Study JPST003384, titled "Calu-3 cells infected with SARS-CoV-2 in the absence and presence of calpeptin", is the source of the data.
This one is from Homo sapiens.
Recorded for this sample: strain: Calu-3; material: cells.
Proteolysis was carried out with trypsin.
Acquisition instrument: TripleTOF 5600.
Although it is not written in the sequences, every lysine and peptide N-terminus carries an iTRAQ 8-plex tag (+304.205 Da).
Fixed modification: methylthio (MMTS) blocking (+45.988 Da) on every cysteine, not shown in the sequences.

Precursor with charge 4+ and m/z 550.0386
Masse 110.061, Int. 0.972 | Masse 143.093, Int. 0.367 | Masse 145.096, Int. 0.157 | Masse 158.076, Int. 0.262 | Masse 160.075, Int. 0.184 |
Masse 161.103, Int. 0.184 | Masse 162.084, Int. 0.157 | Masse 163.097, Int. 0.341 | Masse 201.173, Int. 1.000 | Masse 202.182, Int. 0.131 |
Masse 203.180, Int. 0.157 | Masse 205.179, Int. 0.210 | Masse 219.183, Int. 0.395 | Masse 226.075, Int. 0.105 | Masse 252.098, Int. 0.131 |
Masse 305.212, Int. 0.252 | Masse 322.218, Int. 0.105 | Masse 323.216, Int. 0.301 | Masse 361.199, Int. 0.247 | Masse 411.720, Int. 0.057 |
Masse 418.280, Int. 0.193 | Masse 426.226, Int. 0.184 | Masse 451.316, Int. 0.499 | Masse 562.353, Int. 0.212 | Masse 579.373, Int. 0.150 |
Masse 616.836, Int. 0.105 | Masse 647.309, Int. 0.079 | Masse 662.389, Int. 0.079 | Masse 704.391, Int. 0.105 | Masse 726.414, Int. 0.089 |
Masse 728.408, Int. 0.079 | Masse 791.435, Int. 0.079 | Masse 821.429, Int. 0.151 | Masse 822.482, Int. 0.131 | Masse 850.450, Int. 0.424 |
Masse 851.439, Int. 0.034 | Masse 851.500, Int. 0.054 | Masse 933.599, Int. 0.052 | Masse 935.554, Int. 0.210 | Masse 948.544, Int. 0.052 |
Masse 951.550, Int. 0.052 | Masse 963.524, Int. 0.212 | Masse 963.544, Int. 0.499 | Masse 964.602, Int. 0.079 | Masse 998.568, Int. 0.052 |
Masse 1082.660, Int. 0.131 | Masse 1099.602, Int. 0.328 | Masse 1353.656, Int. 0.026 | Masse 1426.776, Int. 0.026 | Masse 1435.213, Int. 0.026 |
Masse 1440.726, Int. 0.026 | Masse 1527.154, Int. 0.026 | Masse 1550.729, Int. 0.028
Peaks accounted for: {"451.316": "y1", "579.373": "y2", "726.414": "y3", "361.199": "b3^2+", "850.450": "b4", "963.524": "b5", "562.353": "y2-NH3", "305.212": "tag ion"}
Ranking:
1. RMEELHNQEM(ox)QK	0.99
Modifications: oxidation on M10
Formula: C77[13C]14H153N27[15N]2O29S2
Calculated monoisotopic mass: 2196.1241 Da
Mass error: +0.6 ppm
Bonds covered: 6 of 11
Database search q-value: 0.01
Organism: Homo sapiens
Observed mass: 2196.125 Da